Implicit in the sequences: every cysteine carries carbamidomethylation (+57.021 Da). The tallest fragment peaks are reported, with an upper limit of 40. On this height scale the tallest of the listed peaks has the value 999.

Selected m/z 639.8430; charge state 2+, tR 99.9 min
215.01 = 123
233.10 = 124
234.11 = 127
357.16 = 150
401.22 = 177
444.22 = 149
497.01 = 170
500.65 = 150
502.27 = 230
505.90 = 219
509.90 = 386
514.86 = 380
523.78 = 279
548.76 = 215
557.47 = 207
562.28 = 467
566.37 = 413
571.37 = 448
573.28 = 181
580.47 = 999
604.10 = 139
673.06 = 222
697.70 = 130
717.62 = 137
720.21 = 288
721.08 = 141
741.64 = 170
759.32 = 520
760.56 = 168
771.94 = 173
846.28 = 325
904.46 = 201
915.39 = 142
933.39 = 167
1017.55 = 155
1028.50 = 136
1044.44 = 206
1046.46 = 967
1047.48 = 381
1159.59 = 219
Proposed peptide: DKLSSDLSSLLT (confidence 99%)
Modifications: none | Theoretical neutral mass: 1277.6715 Da | Explained intensity: 50% | From protein: Putative endoplasmic reticulum metallopeptidase 1 (erm1, O94702)
Labelled peaks: 215.01 y(2)-18, 233.10 y(2), 357.16 b(3), 444.22 b(4), 502.27 y(5)-18, 523.78 b(10)^2, 580.47 b(11)^2, 759.32 b(7), 846.28 b(8), 904.46 y(9)-18, 915.39 b(9)-18, 933.39 b(9), 1017.55 y(10)-18, 1028.50 b(10)-18, 1046.46 b(10), 1047.48 b(10) M+1, 1159.59 b(11)

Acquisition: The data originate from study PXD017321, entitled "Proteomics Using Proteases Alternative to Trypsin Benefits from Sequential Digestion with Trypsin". The biological source of the sample is Schizosaccharomyces pombe OY26. Sample conditions: strain: oy26; material: whole cell lysate; extract: in-gel digest with AspN. Cleavage enzyme: Asp-N. MS2 spectra: CID, acquired on LTQ Orbitrap Elite. Fragment masses are of low resolution, good to about 0.5 m/z.